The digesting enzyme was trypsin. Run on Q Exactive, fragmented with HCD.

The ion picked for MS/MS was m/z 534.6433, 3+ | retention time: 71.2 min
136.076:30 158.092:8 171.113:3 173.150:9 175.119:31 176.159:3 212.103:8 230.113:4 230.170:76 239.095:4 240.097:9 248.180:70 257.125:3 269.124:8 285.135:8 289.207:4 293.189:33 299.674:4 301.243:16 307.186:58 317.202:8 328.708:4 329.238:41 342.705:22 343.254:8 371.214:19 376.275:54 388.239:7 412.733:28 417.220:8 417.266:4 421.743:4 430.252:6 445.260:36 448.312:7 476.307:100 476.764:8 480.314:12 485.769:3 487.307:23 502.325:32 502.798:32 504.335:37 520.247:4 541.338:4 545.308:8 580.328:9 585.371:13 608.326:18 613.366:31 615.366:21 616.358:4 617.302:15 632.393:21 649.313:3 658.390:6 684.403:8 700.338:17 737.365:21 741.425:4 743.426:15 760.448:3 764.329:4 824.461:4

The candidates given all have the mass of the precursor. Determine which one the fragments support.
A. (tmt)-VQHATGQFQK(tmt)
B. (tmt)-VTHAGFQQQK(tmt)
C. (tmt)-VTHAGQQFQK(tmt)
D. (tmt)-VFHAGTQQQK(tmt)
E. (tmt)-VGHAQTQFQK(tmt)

D - (tmt)-VFHAGTQQQK(tmt). Matched b and y ion counts: 3 for A, 7 for B, 3 for C, 14 for D and 3 for E.

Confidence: 0.99
Peak assignments: y1 376.275; y2 504.335; y3 632.393; y4 760.448; b1 329.238; b2 476.307; b3 613.366; b3²⁺ 307.186; b4 684.403; b4²⁺ 342.705; b5 741.425; b5²⁺ 371.214; b6²⁺ 421.743; b7²⁺ 485.769; y2-NH3 487.307; y3-NH3 615.366; y4-NH3 743.426; b6-H2O 824.461; b6-H2O²⁺ 412.733; b7-H2O²⁺ 476.764; a1 301.243; a2 448.312; a3 585.371; TQ-H2O internal 212.103; TQ internal 230.113; QQ internal 257.125; FH internal 285.135; whole tag 230.170
Likely interfering peptide: (tmt)-SQYEVM(ox)AEQNR/3 at m/z 533.93, with y1 175.119; y3 417.220; b2 445.260; b3 608.326; y5 617.302; b4 737.365